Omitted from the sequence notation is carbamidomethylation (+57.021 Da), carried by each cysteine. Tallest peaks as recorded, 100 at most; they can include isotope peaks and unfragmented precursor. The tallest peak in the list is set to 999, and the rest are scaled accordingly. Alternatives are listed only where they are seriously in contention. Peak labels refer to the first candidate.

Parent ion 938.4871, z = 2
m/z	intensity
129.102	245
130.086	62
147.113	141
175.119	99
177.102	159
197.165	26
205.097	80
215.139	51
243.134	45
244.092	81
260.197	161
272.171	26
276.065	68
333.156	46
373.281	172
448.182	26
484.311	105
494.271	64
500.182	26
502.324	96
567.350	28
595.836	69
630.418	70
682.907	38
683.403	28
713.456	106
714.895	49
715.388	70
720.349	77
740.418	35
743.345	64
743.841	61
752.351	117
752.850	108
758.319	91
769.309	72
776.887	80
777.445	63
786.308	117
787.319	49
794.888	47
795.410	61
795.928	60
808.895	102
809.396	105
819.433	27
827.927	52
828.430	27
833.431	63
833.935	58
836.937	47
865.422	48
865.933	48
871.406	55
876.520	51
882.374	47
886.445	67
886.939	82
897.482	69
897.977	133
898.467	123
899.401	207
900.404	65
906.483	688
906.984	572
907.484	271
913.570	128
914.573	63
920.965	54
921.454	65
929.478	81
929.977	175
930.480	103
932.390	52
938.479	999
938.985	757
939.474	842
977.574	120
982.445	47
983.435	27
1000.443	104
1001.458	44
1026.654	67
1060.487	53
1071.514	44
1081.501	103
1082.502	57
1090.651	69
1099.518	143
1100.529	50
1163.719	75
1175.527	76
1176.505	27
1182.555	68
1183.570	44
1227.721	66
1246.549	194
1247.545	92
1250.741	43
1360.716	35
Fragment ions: y1 = 147.113; y2 = 260.197; y3 = 373.281; y4 = 502.324; y5 = 630.418; y6 = 777.445; y7 = 876.520; y8 = 977.574; y9 = 1090.651; y10 = 1227.721; y12++ = 714.895; b2 = 205.097; b3 = 333.156; b4 = 448.182; b7 = 786.308; b8 = 899.401; b9 = 1000.443; b10 = 1099.518; b11 = 1246.549; b13++ = 752.351; b14++ = 808.895; b15++ = 865.422; y1-H2O = 129.102; y1-NH3 = 130.086; y4-H2O = 484.311; y6-CH4SO = 713.456; y8-CH4SO = 913.570; y9-CH4SO = 1026.654; y10-CH4SO = 1163.719; y11-CH4SO = 1250.741; y14-NH3++ = 827.927; b8-NH3 = 882.374; b9-H2O = 982.445; b9-NH3 = 983.435; b10-H2O = 1081.501; b11-CH4SO = 1182.555; b13-H2O++ = 743.345; a2 = 177.102; a7 = 758.319; a8 = 871.406; a10 = 1071.514; precursor-CH4SO++ = 906.483; precursor-H2O++ = 929.478; precursor-NH3++ = 929.977; precursor++ = 938.479; int(LT) = 215.139; int(EL) = 243.134; int(QD) = 244.092; b13-H2O++ iso1 = 743.841; b13++ iso1 = 752.850; b7 iso1 = 787.319; b14++ iso1 = 809.396; y14-NH3++ iso1 = 828.430; b8 iso1 = 900.404; precursor-CH4SO++ iso1 = 906.984; precursor-CH4SO++ iso2 = 907.484; y8-CH4SO iso1 = 914.573; precursor-NH3++ iso1 = 930.480; precursor++ iso1 = 938.985; b10-H2O iso1 = 1082.502; b10 iso1 = 1100.529; b11 iso1 = 1247.545
Best hit: GFQDNSHLTVM[Oxidation]KELLK
Probability: 0.99
Other possibilities: none in contention
PTMs: oxidation on M11
Theoretical neutral mass: 1874.9560 Da
Share of listed intensity explained: 74%
Observed mass: 1874.960 Da

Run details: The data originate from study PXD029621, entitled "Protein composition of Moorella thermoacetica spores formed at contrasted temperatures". Sampled organism(s): Moorella thermoacetica ATCC 39073. The proteins underwent trypsin digestion. Which instrument and fragmentation? Exactive Plus and HCD.